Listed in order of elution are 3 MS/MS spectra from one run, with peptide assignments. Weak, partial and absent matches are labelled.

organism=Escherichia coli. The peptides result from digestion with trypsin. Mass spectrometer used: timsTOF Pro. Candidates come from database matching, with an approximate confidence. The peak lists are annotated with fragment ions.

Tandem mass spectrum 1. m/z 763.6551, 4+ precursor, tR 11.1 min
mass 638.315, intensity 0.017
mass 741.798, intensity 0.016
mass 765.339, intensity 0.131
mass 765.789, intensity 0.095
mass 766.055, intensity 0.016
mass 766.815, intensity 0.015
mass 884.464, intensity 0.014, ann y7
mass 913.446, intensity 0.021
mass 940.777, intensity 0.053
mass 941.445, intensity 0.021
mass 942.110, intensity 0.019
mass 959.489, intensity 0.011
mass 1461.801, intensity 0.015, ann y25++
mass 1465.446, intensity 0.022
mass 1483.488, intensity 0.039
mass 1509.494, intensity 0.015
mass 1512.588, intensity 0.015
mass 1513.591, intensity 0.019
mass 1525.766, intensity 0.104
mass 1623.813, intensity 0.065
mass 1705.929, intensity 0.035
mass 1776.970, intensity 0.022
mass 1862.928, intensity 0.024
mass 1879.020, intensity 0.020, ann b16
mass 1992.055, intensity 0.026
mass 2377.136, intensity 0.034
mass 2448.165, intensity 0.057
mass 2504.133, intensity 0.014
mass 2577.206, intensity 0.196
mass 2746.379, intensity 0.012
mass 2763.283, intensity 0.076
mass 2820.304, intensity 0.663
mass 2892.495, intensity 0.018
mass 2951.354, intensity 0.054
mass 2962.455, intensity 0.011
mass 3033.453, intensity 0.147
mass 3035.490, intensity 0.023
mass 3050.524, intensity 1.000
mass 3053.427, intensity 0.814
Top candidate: EAQRSELPAILELWLESTTWGHPFIK (low, 60%)

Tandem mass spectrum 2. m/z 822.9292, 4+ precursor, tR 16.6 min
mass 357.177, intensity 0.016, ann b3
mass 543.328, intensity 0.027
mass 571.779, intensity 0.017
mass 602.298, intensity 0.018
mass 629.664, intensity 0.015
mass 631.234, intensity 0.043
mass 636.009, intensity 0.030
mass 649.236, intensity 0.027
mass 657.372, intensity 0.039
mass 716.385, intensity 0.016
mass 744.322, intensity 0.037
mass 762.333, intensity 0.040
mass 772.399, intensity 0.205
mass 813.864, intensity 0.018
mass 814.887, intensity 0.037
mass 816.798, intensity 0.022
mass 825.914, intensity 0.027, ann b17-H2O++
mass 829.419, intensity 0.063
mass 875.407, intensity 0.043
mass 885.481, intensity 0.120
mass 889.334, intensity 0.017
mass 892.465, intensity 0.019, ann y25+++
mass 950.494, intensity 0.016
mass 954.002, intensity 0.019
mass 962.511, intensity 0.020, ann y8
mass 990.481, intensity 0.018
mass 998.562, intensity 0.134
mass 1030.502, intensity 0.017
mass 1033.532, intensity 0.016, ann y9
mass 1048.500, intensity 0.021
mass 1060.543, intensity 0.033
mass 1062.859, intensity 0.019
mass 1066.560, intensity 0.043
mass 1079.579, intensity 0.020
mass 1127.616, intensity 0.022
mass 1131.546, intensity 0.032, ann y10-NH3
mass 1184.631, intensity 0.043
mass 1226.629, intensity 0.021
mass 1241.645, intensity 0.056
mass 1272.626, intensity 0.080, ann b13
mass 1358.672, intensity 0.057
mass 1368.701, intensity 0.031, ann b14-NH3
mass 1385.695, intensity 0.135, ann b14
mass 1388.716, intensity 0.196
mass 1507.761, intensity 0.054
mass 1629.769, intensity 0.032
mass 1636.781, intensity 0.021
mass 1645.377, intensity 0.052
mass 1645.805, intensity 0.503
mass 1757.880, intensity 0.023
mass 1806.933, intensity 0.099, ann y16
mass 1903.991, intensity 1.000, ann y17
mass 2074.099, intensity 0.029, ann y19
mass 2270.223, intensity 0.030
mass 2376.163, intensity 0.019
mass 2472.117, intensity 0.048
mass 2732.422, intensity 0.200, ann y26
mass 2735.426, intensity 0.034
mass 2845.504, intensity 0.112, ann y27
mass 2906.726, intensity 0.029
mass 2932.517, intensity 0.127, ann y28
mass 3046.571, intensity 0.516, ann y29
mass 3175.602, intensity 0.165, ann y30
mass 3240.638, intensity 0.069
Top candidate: LENSLGGIKDMGGLPDALFVIDADHEHIAIK (fairly high, 90%)
Probably co-isolated: EEFGGELIDGGPWLK, 2+, precursor 823.91. Ions: 543.328 [y4], 657.372 [y6], 762.333 [b7], 772.399 [y7], 885.481 [y8], 998.562 [y9], 1127.616 [y10], 1184.631 [y11], 1241.645 [y12], 1388.716 [y13]

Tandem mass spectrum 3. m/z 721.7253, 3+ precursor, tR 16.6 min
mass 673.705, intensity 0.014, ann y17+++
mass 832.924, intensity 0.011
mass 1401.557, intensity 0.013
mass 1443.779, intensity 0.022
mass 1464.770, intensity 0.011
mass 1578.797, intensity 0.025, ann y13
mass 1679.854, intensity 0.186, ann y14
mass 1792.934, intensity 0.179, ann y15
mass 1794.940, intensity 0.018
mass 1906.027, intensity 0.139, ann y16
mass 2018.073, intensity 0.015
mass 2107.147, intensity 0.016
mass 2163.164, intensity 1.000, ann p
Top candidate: GSLLLTDDAREVFQMALRK (low, 60%)